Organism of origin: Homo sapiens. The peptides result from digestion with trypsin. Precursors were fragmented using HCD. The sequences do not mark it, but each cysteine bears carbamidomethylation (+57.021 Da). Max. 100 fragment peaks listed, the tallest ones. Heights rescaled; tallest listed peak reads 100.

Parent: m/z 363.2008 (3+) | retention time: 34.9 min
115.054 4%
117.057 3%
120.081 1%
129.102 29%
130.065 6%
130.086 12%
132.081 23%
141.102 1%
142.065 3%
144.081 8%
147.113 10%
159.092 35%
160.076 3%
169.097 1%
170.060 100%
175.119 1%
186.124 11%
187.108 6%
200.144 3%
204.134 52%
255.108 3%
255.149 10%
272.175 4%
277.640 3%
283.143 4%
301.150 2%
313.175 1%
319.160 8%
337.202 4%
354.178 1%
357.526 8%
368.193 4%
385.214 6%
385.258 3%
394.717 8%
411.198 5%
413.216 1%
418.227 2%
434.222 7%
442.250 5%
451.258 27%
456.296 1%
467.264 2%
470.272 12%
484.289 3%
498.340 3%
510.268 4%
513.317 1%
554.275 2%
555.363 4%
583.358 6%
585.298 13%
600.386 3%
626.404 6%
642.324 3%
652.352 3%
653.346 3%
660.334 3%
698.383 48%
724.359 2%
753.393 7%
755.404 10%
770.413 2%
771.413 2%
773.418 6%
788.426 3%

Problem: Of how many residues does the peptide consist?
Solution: Residues: 9.

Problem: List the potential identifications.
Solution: WLDRVVDGK [firm]

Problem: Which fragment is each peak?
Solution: y(2) at 204.134; imm W at 159.092; y(1)-18 at 129.102; y(8)^2 at 451.258; y(1)-17 at 130.086; internal DRVV at 470.272; y(2)-18 at 186.124; y(1) at 147.113; p-17^3 at 357.526; y(7)^2 at 394.717; y(3) at 319.160; b(7)-17^2 at 434.222; y(2)-17 at 187.108; y(8)-18^2 at 442.250; a(2) at 272.175; y(6)^2 at 337.202; internal LDRV at 484.289; y(7) at 788.426; b(5)-18 at 652.352; b(4)-17^2 at 277.640; b(5)-17 at 653.346; b(4)-17 at 554.275; y(7)-18 at 770.413; y(3)-18 at 301.150; y(4) at 418.227